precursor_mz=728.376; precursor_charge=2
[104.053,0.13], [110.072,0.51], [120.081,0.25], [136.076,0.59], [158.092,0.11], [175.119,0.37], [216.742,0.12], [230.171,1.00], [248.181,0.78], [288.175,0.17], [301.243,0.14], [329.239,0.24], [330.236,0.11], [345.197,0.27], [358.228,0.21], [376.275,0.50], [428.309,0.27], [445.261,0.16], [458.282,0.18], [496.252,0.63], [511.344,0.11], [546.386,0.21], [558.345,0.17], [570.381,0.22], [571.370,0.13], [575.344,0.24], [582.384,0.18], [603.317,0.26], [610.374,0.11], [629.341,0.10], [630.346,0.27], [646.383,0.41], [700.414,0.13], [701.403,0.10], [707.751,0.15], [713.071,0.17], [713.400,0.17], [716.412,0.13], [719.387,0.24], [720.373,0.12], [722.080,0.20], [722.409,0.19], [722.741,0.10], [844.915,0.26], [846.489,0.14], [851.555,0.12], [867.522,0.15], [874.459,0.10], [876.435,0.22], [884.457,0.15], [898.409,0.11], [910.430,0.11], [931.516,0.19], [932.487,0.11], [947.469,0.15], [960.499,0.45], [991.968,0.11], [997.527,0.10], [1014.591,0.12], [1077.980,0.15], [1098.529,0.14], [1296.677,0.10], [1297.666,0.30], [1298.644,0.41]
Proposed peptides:
  (+229.16)-QSIWTDFSSR [near certain]
Formula: C62[13C]4H99N16[15N]O20; Monoisotopic mass: 1454.7357 Da; Matched intensity: 26%; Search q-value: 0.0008; Protein: Arachidonate--CoA ligase (Slc27a4, A6JTS4); Location: 365-374
Annotation: y1 (175.12) | y4 (496.25) | y7 (898.41) | y9 (1098.53) | b1 (358.23) | b2 (445.26) | b3 (558.35) | b6 (960.50) | y1-NH3 (158.09) | a1 (330.24) | imm(F) (120.08) | cleaved tag (230.17)

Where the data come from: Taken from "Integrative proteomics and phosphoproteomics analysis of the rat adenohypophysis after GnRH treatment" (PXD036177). The sample analysed here came from Rattus norvegicus. Digestion of the proteins employed trypsin. The instrument was Q Exactive HF, and the fragmentation method was HCD.